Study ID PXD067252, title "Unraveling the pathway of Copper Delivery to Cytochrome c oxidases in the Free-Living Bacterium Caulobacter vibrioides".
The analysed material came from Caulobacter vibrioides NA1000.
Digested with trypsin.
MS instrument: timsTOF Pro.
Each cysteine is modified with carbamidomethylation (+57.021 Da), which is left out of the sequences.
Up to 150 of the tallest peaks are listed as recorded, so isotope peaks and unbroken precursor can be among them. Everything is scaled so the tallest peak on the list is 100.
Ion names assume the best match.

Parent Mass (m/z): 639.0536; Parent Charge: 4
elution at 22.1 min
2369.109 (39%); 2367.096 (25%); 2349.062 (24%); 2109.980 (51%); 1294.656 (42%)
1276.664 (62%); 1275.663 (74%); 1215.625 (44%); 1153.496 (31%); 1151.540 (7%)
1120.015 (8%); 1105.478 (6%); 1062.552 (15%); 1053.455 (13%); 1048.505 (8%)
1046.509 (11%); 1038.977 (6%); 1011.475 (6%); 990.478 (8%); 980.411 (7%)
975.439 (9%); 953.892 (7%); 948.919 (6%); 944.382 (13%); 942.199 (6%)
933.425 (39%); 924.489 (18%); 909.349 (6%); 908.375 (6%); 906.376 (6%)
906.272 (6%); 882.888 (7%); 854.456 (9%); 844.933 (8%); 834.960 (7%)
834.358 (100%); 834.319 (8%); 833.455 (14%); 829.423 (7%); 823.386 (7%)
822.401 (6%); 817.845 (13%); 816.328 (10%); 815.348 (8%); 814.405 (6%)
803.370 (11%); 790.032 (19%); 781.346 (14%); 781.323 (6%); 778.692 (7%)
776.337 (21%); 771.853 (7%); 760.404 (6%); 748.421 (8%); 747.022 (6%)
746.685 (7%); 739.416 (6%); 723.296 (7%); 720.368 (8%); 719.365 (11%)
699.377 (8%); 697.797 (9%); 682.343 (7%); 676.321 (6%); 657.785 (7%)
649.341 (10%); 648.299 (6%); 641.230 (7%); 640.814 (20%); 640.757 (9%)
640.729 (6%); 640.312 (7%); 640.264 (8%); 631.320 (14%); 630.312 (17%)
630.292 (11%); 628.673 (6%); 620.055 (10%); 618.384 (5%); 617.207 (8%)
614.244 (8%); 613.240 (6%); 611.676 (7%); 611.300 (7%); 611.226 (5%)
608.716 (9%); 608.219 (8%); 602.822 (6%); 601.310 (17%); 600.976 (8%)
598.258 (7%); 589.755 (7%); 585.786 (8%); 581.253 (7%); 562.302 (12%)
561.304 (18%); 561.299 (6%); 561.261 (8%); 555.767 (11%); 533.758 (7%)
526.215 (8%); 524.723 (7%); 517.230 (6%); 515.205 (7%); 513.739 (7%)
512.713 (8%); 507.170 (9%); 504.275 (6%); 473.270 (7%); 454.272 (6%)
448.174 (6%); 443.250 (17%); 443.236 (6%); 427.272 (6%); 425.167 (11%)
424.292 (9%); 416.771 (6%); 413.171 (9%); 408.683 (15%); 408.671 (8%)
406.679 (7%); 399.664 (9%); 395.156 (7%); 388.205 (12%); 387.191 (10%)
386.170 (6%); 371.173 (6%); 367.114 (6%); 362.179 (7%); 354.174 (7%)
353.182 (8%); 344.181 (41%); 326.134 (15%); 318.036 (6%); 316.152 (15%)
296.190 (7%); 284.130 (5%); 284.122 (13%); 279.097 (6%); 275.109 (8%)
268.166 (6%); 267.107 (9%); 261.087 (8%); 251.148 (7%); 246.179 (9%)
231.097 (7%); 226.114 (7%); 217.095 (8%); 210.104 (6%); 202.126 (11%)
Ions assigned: 246.179 is y(2) +VK, 924.489 is y(9), 362.179 is y(10)^3 +C, 1294.656 is y(12) +PL, 2109.980 is y(19), 746.685 is y(20)^3 +Q, 2367.096 is y(21) +E, 316.152 is b(3) +SVE, 815.348 is b(14)^2, 533.758 is y(10)-18^2, 2349.062 is y(21)-18, 747.022 is y(20)^3 M+1
Proposed sequence: SVEQSCRPGEEPLCAHSNAPTVK
Posterior probability: 0.90
Chemical formula: C104H169N33O38S2 | Intensity explained: 13% | Bonds covered: 7 of 22 | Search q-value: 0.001 | Protein match: DUF2975 domain-containing protein (CCNA_03380, A0A0H3CBG0) | Residues: 68-90 | Species: Caulobacter vibrioides